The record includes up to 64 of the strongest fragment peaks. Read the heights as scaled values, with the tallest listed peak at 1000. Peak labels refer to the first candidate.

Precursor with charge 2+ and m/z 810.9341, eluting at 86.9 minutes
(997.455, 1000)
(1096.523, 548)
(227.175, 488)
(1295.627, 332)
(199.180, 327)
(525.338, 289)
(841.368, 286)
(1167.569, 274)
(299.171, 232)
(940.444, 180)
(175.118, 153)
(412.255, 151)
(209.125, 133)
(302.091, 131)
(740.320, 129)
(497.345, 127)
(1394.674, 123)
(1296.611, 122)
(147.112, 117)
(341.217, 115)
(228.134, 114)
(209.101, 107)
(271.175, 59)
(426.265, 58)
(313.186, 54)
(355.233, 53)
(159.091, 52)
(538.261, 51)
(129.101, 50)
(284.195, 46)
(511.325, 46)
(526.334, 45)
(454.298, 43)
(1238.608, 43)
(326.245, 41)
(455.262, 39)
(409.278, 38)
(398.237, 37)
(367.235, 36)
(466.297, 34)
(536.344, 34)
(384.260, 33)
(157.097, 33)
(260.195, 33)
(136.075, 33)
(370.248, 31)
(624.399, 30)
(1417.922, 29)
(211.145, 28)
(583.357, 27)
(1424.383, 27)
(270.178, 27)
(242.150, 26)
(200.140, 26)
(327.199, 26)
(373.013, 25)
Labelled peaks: 129.101 -> internal-VG-CO, 157.097 -> internal-VG, 175.118 -> y1, 199.180 -> a2, 227.175 -> b2, 228.134 -> internal-VGA, 242.150 -> internal-AAV, 270.178 -> internal-LVG, 299.171 -> internal-VGAA, 326.245 -> b3, 341.217 -> internal-LVGA, 454.298 -> b5, 497.345 -> a6, 525.338 -> b6, 538.261 -> y4, 624.399 -> b7, 740.320 -> y6, 841.368 -> y7, 940.444 -> y8, 997.455 -> y9, 1096.523 -> y10, 1167.569 -> y11, 1238.608 -> y12, 1295.627 -> y13, 1394.674 -> y14
Peptide candidates:
- LLVGAAVGVTSDTFDR 99%
Elemental formula: C71H117N19O24 | Bonds covered: 11 of 15 | Organism: Liquorilactobacillus hordei

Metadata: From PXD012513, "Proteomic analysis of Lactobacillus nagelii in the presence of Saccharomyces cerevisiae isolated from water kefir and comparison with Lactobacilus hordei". Sample conditions: organism: Liquorilactobacillus hordei; strain: TMW 1.1822; material: whole culture cells; treatment: none (single culture); time: 10 hour; medium: water kefir medium. Cleaved with trypsin. Fragmentation was carried out by HCD, with Q Exactive HF as the instrument.